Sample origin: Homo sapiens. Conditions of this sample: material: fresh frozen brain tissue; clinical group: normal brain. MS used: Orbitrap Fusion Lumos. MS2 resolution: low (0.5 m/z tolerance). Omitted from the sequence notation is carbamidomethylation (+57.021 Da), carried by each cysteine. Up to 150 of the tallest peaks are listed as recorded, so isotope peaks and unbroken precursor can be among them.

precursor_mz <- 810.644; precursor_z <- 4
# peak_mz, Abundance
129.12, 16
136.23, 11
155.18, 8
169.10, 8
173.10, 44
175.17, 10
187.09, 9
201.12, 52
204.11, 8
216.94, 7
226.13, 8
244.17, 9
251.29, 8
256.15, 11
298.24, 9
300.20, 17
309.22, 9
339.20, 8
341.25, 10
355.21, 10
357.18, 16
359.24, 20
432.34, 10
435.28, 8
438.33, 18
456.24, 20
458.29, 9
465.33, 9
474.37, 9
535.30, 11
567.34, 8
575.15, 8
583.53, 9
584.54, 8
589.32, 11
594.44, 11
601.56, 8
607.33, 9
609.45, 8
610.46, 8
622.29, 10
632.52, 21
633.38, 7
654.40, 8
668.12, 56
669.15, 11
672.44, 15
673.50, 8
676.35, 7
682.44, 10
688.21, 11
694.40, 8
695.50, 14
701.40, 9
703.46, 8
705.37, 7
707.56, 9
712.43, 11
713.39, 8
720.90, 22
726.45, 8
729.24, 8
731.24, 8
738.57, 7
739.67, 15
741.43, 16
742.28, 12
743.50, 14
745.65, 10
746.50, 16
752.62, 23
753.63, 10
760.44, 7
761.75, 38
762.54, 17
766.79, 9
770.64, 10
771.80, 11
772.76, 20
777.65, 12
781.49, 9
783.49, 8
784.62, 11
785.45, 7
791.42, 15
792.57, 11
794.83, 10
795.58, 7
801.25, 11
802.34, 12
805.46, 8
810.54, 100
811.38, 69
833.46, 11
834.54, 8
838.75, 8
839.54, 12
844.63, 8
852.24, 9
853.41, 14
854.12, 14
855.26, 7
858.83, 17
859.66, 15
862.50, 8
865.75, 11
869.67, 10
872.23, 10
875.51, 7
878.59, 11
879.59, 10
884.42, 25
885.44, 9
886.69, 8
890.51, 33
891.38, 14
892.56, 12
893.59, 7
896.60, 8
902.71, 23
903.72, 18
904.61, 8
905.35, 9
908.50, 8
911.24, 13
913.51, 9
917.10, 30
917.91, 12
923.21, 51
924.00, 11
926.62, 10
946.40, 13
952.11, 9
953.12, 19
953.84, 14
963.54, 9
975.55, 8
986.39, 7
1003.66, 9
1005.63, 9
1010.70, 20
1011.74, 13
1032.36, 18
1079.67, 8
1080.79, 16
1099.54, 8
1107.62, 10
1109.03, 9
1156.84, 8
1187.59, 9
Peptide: TVVSSPGPGSGPGPGTTSGASS(+79.97)PARPATPLVPCR, 0.75 / TVVSSPGPGSGPGPGTTSGAS(+79.97)SPARPATPLVPCR, 0.25
Localization is not certain.
Protein's organism: Homo sapiens
Fragment matches (best match): 173.10 (a2), 175.17 (y1), 201.12 (b2), 300.20 (b3), 432.34 (y3), 456.24 (b5-H2O), 474.37 (b5), 668.12 (y12++), 720.90 (y21+++), 741.43 (y6), 890.51 (y28+++ or y29-H3PO4+++), 902.71 (y17++), 913.51 (y8), 923.21 (y29+++), 926.62 (b11), 953.12 (y18++ or b23-H3PO4++), 1003.66 (y19++), 1010.70 (y9), 1011.74 (y9 iso1), 1032.36 (y20++), 1080.79 (y21++ or b13)